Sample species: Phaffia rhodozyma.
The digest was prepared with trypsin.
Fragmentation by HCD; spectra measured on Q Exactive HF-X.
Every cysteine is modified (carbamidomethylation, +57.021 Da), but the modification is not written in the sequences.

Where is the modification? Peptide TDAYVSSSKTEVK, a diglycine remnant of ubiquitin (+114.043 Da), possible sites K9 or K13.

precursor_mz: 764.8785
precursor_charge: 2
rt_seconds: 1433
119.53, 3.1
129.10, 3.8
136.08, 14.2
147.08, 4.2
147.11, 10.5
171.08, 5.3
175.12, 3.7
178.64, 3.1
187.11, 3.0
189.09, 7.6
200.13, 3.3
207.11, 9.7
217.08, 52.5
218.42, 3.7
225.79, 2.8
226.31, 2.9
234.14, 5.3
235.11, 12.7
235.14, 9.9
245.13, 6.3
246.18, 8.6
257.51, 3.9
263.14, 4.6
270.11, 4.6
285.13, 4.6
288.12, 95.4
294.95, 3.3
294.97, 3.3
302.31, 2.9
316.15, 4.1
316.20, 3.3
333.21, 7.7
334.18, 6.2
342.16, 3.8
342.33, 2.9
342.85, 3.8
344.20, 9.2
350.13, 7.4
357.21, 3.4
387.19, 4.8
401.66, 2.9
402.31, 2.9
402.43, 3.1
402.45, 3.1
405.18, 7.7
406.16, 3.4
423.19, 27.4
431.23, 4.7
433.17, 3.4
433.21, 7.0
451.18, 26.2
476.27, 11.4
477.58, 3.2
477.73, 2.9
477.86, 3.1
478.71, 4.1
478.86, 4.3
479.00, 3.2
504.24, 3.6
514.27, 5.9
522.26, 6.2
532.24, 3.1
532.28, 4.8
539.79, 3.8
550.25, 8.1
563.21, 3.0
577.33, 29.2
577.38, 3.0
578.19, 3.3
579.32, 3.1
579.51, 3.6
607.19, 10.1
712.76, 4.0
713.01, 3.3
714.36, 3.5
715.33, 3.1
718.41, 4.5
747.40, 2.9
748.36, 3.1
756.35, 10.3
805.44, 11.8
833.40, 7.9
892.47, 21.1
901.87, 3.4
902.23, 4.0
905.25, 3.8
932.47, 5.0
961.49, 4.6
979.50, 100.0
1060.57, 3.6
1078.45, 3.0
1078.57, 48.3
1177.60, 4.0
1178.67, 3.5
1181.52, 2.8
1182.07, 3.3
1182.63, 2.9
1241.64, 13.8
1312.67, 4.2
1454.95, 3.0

TDAYVSSSK[+114.0429]TEVK, with K9 as the site. ion(s): y1 at 147.11, y2 at 246.18 and y4 at 476.27 | fits: K9 | does not fit: K13.

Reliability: confident, 99%
Interpreted peaks:
* 147.11 = y1
* 246.18 = y2
* 476.27 = y4
* 718.41 = y5
* 805.44 = y6
* 892.47 = y7
* 979.50 = y8
* 1078.57 = y9
* 539.79 = y9++
* 1241.64 = y10
* 1312.67 = y11
* 714.36 = y12++
* 217.08 = b2
* 288.12 = b3
* 451.18 = b4
* 550.25 = b5
* 129.10 = y1-H2O
* 357.21 = y3-H2O
* 961.49 = y8-H2O
* 1060.57 = y9-H2O
* 270.11 = b3-H2O
* 433.17 = b4-H2O
* 532.24 = b5-H2O
* 189.09 = a2
* 423.19 = a4
* 522.26 = a5
* 187.11 = internal VS
* 207.11 = internal AY-CO
* 235.11 = internal AY
* 235.14 = internal YV-CO
* 263.14 = internal YV
* 334.18 = internal AYV
* 350.13 = internal DAY
* 504.24 = internal SSSK[+114.0429]
* 136.08 = imm(Y)